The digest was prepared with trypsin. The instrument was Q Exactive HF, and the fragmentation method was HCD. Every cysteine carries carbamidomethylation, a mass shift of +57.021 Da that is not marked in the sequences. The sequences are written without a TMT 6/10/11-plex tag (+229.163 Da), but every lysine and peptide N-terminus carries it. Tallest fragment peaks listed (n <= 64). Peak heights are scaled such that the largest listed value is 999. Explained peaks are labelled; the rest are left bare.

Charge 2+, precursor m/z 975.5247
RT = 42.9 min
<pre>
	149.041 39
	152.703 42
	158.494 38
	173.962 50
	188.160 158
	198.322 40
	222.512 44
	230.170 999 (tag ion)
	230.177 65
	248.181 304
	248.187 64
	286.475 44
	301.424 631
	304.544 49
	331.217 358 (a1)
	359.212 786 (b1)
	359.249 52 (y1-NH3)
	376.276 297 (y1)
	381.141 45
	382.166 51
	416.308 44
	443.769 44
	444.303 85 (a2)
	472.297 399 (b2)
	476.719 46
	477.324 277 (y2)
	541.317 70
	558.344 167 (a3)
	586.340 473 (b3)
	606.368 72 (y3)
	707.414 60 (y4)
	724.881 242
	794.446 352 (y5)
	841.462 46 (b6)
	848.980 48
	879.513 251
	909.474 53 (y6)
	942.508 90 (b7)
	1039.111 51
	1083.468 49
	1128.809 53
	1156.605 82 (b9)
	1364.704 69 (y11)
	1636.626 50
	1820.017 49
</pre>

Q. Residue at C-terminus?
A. Lysine, K.

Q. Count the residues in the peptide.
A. Number of residues: 14.

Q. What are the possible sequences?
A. EINPSATVDSTETK (prob. 99%)

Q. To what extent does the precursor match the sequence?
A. From the calculated m/z, 975.5252, an error of -0.5 ppm follows.